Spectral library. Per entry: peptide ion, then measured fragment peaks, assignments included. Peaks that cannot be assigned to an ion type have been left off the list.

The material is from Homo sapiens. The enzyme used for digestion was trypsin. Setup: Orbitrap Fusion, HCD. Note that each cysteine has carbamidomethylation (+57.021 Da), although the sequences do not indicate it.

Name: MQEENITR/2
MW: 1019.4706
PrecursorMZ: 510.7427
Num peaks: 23
175.119 12 y1
241.081 5 internal-EE-H2O
243.080 9 b2-NH3
244.091 2 internal-EN
258.108 2 internal-QE
259.094 2 internal-EE
259.141 3 y2-NH3
260.106 15 b2
276.166 9 y2
355.124 2 internal-EEN-H2O
373.134 4 internal-EEN
389.147 3 b3
389.251 7 y3
436.216 16 y7-H2O²⁺
486.268 4 y4-NH3
503.294 17 y4
614.324 4 y5-H2O
632.338 28 y5
743.371 7 y6-H2O
761.379 100 y6
871.429 4 y7-H2O
872.412 37 y7-NH3
889.439 25 y7
How sure: 98%

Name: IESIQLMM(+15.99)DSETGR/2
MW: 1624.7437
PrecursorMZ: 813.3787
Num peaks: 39
173.128 28 internal-SI-CO
175.118 9 y1
199.071 5 internal-ES-H2O
201.123 15 internal-SI
214.155 8 internal-IQ-CO
215.139 45 a2
217.082 5 internal-ES
232.140 10 y2
242.150 30 internal-IQ
243.134 70 b2
311.174 5 internal-SIQ-H2O
312.156 86 b3-H2O
329.181 28 internal-SIQ
330.166 61 b3
333.188 25 y3
425.240 21 b4-H2O
442.263 9 internal-SIQL
443.251 7 b4
458.224 10 internal-ESIQ
462.231 10 y4
549.263 63 y5
553.295 12 b5-H2O
571.306 18 b5
583.252 20 y10-H2O²⁺
664.291 31 y6
747.327 35 y7-CH4SO
811.324 54 y7
878.368 100 y8-CH4SO
942.367 96 y8
991.453 93 y9-CH4SO
1037.437 6 y9-H2O
1055.448 89 y9
1119.510 78 y10-CH4SO
1165.501 10 y10-H2O
1183.508 68 y10
1232.587 9 y11-CH4SO
1296.606 7 y11
1319.631 38 y12-CH4SO
1383.630 24 y12
How sure: 98%